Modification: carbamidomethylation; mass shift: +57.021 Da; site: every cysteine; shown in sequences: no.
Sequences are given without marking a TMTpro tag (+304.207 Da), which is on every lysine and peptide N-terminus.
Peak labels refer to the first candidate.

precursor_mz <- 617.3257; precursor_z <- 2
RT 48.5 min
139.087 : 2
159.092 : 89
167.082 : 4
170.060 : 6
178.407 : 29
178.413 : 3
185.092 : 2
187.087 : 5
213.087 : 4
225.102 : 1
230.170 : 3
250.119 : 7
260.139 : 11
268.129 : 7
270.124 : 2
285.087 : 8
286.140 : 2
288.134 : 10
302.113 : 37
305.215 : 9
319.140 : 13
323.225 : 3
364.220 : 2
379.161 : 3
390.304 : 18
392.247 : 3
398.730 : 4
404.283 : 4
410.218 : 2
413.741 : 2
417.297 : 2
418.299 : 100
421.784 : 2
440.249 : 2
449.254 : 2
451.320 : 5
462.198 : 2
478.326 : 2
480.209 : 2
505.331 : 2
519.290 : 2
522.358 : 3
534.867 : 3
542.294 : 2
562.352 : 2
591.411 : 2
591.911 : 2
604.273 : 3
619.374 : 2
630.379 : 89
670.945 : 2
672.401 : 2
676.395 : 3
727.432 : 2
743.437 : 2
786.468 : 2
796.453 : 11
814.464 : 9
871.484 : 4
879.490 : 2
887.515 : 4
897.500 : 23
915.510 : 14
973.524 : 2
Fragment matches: 319.140 is y2 +WN | 604.273 is y5 +PST | 418.299 is b1 +I | 630.379 is b3 +PD | 727.432 is b4 +P | 814.464 is b5 +S | 915.510 is b6 +T | 302.113 is y2-NH3 | 796.453 is b5-H2O | 897.500 is b6-H2O | 390.304 is a1 | 786.468 is a5 | 887.515 is a6 | 167.082 is PS-H2O internal | 185.092 is PS internal | 213.087 is PD internal | 260.139 is TW-CO internal | 268.129 is PST-H2O internal | 270.124 is TW-H2O internal | 286.140 is PST internal | 288.134 is TW internal | 159.092 is immonium W | 305.215 is tag ion
Putative peptide: IPDPSTWN [95%]
Mods: only the fixed ones
Calculated mass: 1232.6362 Da
Error: +0.5 ppm
Intensity explained: 77%
Bond coverage: 5 of 7
Source protein: Phosphoserine aminotransferase (PSAT1, Q9Y617)
Organism: Homo sapiens
Peptide ends: one end was not made by the enzyme

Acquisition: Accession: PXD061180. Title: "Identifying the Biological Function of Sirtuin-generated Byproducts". Sample from Homo sapiens. Recorded for this sample: strain: HCT116; material: cell lysate; extract: soluble fraction after 48-58 °C heat gradient; multiplexed treatments: water control, O-acetyl-ADP-ribose, ADP-ribose, nicotinamide, NAD, AMP (1 mM each). Protease: trypsin. Acquisition details: instrument Orbitrap Fusion Lumos, fragmentation HCD.